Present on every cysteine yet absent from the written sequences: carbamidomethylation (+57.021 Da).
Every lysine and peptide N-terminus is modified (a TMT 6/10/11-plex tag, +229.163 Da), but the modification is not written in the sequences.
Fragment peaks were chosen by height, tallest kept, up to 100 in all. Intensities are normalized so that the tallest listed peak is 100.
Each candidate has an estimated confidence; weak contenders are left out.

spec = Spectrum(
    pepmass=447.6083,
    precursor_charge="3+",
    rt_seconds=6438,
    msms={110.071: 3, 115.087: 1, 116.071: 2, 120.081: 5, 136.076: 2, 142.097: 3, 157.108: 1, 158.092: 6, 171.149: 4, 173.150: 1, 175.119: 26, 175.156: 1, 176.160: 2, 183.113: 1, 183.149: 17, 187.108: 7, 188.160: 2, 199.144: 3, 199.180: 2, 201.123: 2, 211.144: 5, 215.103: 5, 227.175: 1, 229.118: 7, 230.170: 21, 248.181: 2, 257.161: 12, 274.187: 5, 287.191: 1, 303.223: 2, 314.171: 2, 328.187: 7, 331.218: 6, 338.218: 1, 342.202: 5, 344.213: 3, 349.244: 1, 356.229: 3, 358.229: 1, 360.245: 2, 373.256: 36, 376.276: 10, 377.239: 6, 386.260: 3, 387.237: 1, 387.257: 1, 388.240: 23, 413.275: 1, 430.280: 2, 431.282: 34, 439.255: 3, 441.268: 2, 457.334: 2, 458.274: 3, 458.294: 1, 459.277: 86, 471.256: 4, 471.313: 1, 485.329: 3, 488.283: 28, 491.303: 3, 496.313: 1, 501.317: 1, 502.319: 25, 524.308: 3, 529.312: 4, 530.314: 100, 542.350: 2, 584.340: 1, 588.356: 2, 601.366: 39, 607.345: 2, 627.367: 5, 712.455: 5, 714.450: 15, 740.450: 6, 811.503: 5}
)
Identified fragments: 175.119 [y1+]; 274.187 [y2+]; 373.256 [y3+]; 488.283 [y4+]; 601.366 [y5+]; 714.450 [y6+]; 811.503 [y7+]; 331.218 [b1+]; 388.240 [b2+]; 459.277 [b3+]; 530.314 [b4+]; 627.367 [b5+]; 740.450 [b6+]; 157.108 [y1-H2O+]; 158.092 [y1-NH3+]; 257.161 [y2-NH3+]; 356.229 [y3-NH3+]; 471.256 [y4-NH3+]; 584.340 [y5-NH3+]; 441.268 [b3-H2O+]; 303.223 [a1+]; 360.245 [a2+]; 431.282 [a3+]; 502.319 [a4+]; 712.455 [a6+]; 171.149 [int(VV-CO)]; 183.149 [int(PI-CO)]; 187.108 [int(DV-CO)]; 199.144 [int(VV)]; 199.180 [int(II-CO)]; 201.123 [int(ID-CO)]; 211.144 [int(PI)]; 215.103 [int(DV)]; 227.175 [int(II)]; 229.118 [int(ID)]; 314.171 [int(DVV)]; 328.187 [int(IDV)]; 342.202 [int(IID)]; 439.255 [int(PIID)]; 230.170 [tag ion]
Match: TGAAPIIDVVR (0.99)
Molecular formula: C57[13C]4H106N15[15N]O17; Theoretical neutral mass: 1339.8026 Da; Precursor mass error: +0.3 ppm; Share of listed intensity explained: 87%; Bond coverage: 10 of 10; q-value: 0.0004; Neutral mass: 1339.803 Da; Stretches of unproven order: none

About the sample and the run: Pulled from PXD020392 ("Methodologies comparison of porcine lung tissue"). Sample: Sus scrofa domesticus. Experimental condition: material: lung tissue; tmt mix: control and hydrogen sulfide inhalation lung samples; fraction: fraction 4. The protease used was trypsin. These are HCD spectra acquired on Orbitrap Fusion Lumos.